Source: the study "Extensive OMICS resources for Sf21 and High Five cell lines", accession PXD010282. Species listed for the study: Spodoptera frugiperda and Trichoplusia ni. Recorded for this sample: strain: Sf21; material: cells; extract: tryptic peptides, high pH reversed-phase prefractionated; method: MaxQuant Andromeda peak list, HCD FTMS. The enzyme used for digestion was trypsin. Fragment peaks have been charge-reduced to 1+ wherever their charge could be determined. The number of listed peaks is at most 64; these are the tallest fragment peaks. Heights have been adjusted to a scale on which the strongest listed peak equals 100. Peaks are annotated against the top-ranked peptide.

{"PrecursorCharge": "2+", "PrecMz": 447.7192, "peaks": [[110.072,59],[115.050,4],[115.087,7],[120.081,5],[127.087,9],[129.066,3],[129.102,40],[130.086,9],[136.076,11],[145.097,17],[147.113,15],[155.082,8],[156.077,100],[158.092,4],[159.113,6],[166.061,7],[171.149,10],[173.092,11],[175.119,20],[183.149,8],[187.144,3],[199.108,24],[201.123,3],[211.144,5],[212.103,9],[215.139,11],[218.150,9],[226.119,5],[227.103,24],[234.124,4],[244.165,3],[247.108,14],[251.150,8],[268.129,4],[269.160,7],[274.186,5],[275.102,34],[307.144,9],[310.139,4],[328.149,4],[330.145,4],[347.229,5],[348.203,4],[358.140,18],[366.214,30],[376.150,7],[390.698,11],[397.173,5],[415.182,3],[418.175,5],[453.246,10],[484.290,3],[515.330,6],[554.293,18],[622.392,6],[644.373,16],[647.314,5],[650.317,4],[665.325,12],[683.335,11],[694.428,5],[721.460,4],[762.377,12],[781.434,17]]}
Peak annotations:
| m/z | ion |
|---|---|
| 156.077 | y1 |
| 110.072 | Imm-H |
| 366.214 | y3 |
| 554.293 | y5 |
| 762.377 | y7-H2O |
| 665.325 | y6-H2O |
| 683.335 | y6 |
| 390.698 | y7++ |
| 453.246 | y4 |
| 212.103 | b3 |
| 251.150 | y2-H2O |
| 269.160 | y2 |
| 348.203 | y3-H2O |
| 328.149 | PET internal |
| 115.050 | b2 |
| 310.139 | PET-H2O internal |
| 415.182 | PETS internal |
Likeliest peptide: GGPETSPLH
ID confidence: firm
Alternatives: nothing close
Mods: none
Molecular formula: C38H59N11O14
Calculated monoisotopic mass: 893.4243 Da
Matched intensity: 40%
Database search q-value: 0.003
Specificity: one end was not made by the enzyme
Residues the ladder does not order: none